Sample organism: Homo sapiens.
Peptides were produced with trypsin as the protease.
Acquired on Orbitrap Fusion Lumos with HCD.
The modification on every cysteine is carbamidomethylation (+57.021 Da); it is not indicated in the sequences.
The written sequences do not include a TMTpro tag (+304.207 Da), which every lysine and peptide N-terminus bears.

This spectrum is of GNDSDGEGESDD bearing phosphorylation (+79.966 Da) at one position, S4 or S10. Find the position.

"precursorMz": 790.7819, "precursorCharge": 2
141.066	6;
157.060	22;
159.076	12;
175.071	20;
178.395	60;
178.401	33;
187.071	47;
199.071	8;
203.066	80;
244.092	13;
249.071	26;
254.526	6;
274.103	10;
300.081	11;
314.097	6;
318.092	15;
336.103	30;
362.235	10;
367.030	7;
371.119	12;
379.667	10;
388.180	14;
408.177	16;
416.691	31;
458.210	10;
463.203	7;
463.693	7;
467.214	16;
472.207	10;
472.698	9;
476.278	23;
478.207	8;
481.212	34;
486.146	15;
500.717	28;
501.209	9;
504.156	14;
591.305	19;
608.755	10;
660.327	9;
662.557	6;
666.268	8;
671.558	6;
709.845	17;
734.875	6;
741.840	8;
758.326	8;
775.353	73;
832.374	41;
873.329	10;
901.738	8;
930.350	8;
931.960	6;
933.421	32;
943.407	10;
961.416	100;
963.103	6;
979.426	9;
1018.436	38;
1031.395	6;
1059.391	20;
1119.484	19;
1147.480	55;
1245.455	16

The site is S4, that is, GNDS[Phospho]DGEGESDD. A modification at S4 accounts for y_3 at 336.103, b_7 at 1059.391 and b_9 at 1245.455, whereas one at S10 does not.

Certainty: confident, 99%
Explained peaks: b_7-H3PO4 at 961.416; int(SD) at 203.066; b_5-H3PO4 at 775.353; b_9-H3PO4 at 1147.480; int(GE) at 187.071; b_6-H3PO4 at 832.374; b_8-H3PO4 at 1018.436; y_3 at 336.103; y_2 at 249.071; b_2 at 476.278; b_7 at 1059.391; int(SD-CO) at 175.071; b_3 at 591.305; b_9 at 1245.455; y_3-H2O at 318.092; y_5-H2O at 504.156; int(GEG) at 244.092; int(GE-CO) at 159.076; int(GES) at 274.103; b_5 at 873.329; b_1 at 362.235; b_4-H3PO4 at 660.327; b_6 at 930.350; a_7 at 1031.395